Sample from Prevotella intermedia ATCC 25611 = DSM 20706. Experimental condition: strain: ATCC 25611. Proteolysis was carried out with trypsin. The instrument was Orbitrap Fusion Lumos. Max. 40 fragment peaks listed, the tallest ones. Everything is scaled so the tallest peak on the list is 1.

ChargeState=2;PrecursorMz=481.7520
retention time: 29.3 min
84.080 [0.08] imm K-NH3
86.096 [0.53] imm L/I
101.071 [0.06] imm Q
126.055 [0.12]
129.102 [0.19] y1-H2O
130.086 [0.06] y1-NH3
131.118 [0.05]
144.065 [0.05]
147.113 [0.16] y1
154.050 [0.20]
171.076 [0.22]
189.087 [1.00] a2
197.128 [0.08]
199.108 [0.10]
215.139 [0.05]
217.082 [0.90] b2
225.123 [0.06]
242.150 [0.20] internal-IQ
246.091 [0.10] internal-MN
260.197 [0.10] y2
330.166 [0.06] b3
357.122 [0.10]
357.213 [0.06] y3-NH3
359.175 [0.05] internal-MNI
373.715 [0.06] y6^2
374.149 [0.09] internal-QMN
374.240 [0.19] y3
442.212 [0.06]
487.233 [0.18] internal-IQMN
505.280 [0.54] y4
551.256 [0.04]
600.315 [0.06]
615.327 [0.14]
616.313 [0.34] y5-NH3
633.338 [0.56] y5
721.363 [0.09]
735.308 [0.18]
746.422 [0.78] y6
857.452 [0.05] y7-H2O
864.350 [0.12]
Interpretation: SEIQMNIK
Conf.: near certain
Share of listed intensity explained: 79%
Cleavages seen: 6 of 7
From protein: Small ribosomal subunit protein uS13 (rpsM, A0A2M8TIW9)
Protein positions: 73-80
Residues the ladder does not order: S1-E2